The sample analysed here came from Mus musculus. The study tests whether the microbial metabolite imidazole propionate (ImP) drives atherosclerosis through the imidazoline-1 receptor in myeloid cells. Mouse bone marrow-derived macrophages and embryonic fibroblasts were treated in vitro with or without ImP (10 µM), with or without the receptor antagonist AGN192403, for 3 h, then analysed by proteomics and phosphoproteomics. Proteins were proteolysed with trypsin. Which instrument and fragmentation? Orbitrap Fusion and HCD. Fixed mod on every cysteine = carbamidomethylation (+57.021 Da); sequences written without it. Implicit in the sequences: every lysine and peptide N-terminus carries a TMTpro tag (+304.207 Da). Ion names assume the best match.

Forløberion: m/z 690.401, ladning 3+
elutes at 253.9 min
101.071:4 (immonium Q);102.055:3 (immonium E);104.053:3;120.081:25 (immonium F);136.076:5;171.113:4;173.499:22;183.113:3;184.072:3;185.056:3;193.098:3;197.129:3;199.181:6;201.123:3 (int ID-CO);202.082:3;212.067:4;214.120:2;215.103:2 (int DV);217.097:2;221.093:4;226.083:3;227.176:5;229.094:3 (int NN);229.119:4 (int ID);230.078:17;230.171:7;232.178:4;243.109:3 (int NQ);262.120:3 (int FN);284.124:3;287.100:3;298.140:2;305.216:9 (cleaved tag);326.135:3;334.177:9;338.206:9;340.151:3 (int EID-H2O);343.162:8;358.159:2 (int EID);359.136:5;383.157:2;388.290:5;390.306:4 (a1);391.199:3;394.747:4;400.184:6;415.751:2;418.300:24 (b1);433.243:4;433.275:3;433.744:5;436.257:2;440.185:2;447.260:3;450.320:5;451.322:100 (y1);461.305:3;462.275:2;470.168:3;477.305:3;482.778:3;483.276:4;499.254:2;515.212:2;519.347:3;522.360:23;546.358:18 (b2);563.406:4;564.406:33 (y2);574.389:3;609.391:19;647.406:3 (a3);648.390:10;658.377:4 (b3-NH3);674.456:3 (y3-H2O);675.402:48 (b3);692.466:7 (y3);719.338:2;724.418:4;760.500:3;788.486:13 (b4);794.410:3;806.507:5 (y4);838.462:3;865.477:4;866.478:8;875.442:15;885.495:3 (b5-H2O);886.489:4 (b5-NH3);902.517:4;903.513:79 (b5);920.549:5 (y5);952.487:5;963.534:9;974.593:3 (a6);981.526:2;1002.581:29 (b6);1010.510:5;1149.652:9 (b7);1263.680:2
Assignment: LQEIDVFNNQLK [very strong, 99%]
Formula: C81[13C]14H155N19[15N]4O27; Share of listed intensity explained: 56%; Bond coverage: 11 of 11; Source protein: Intersectin-1 (Itsn1, Q9Z0R4); Observed mass: 2068.181 Da; Residues whose order the peaks leave open: none